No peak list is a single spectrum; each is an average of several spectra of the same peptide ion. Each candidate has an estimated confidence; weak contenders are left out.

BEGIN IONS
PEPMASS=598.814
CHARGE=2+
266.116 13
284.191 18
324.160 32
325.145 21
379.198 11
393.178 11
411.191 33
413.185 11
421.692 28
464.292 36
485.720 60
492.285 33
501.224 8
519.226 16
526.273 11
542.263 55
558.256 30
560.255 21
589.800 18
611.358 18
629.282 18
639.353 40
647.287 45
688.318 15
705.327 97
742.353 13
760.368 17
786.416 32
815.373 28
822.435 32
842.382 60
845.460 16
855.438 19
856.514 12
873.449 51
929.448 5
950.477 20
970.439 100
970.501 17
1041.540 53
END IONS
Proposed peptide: IIGAHFFSPAH
P(correct): 0.99
Mods: none; Calculated mass: 1195.6138 Da; Stretches of unproven order: none
Peak assignments:
m/z 266.116: int GAH
m/z 284.191: b3
m/z 324.160: y3
m/z 379.198: int IGAH
m/z 393.178: y4-H2O
m/z 411.191: y4
m/z 413.185: int GAHF
m/z 421.692: y7^2
m/z 464.292: a5
m/z 485.720: y9^2
m/z 492.285: b5
m/z 519.226: int HFFS
m/z 542.263: y10^2
m/z 558.256: y5
m/z 589.800: prec-H2O^2
m/z 611.358: a6
m/z 639.353: b6
m/z 705.327: y6
m/z 786.416: b7
m/z 842.382: y7
m/z 845.460: a8
m/z 855.438: b8-H2O
m/z 873.449: b8
m/z 970.439: y9
m/z 970.501: b9
m/z 1041.540: b10

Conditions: In terms of species, the sample is from Zea mays. Method used for fragmentation: CID.